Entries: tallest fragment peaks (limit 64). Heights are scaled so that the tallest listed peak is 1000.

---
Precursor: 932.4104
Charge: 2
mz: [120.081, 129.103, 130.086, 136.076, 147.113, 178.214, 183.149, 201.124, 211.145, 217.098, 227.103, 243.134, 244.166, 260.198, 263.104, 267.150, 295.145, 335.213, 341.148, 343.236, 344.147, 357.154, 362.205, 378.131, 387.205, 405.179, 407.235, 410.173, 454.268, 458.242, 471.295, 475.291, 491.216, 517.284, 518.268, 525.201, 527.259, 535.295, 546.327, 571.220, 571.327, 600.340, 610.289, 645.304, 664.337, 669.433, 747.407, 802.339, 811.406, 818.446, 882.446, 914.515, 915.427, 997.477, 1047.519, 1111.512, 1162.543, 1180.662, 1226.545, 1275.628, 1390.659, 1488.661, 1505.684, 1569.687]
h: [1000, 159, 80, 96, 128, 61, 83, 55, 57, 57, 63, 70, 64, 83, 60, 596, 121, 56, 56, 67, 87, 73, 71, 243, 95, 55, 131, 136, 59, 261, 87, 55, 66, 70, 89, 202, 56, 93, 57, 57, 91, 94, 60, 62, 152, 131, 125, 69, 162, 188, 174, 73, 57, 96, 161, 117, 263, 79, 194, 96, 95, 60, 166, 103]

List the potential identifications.
FFDDLDNDAFEQM(+15.99)IK
P(correct): 99%

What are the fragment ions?
120.081 immonium F, 267.150 a2, 1162.543 y10-CH4SO, 378.131 int. FDD, 525.201 b4, 1226.545 y10, 818.446 y7-CH4SO, 882.446 y7, 1505.684 y13-CH4SO, 811.406 y6, 1047.519 y9-CH4SO, 129.103 y1-H2O, 664.337 y5, 410.173 b3, 407.235 y3, 147.113 y1, 747.407 y6-CH4SO, 295.145 b2, 1111.512 y9, 1569.687 y13, 1275.628 y11-CH4SO, 997.477 y8, 1390.659 y12-CH4SO, 600.340 y5-CH4SO, 535.295 y4, 518.268 y4-NH3, 344.147 int. DDL, 471.295 y4-CH4SO, 260.198 y2, 130.086 y1-NH3, 517.284 y4-H2O, 343.236 y3-CH4SO, 491.216 int. FDDL, 263.104 int. FD, 405.179 int. FEQ